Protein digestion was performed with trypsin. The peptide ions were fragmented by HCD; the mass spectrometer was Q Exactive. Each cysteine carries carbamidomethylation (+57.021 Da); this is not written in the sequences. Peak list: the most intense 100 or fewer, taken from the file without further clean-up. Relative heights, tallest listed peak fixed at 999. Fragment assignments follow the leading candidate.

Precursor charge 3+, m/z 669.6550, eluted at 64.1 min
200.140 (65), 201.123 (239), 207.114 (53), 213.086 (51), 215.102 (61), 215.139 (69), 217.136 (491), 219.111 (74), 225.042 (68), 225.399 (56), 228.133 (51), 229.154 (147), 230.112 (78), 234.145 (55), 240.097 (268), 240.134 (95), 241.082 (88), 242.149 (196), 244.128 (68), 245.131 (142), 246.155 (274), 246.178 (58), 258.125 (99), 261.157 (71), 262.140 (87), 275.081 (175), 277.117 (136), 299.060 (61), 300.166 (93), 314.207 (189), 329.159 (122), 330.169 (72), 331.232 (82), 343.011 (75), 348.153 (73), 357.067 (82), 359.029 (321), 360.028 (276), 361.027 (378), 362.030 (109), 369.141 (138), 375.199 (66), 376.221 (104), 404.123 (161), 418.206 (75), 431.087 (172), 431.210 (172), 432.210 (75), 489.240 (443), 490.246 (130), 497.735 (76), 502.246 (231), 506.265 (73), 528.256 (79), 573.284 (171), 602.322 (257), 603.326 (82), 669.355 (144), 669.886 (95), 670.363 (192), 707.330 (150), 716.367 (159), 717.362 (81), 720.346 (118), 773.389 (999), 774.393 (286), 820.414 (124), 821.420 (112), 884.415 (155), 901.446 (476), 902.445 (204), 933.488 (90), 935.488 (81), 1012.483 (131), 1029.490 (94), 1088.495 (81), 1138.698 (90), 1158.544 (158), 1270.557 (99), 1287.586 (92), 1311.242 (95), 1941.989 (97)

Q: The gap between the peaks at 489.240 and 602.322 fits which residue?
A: Delta = 113.082; match: leucine or isoleucine (L/I) (residue mass 113.084).

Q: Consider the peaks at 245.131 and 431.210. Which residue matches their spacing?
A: The residue matching the gap of 186.079 is tryptophan (W), residue mass 186.079.

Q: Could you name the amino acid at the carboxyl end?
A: Arginine, written R.

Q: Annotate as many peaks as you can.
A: 200.140 int NI-CO | 217.136 a2 | 219.111 int AF | 228.133 int NI | 245.131 b2 | 246.155 y2 | 258.125 int WA | 277.117 int FE | 329.159 int WAA | 348.153 int AFE | 375.199 y3 | 431.210 b3 | 432.210 b3 iso1 | 489.240 y4 | 490.246 y4 iso1 | 502.246 b4 | 573.284 b5 | 602.322 y5 | 603.326 y5 iso1 | 716.367 y6 | 720.346 b6 | 773.389 y7 | 774.393 y7 iso1 | 884.415 y8-NH3 | 901.446 y8 | 902.445 y8 iso1 | 1012.483 y9-NH3 | 1158.544 y10 | 1270.557 y11-NH3 | 1287.586 y11

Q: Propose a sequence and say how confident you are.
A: MLWAAFEEQQGNINEAR - very high

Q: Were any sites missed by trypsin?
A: No missed sites.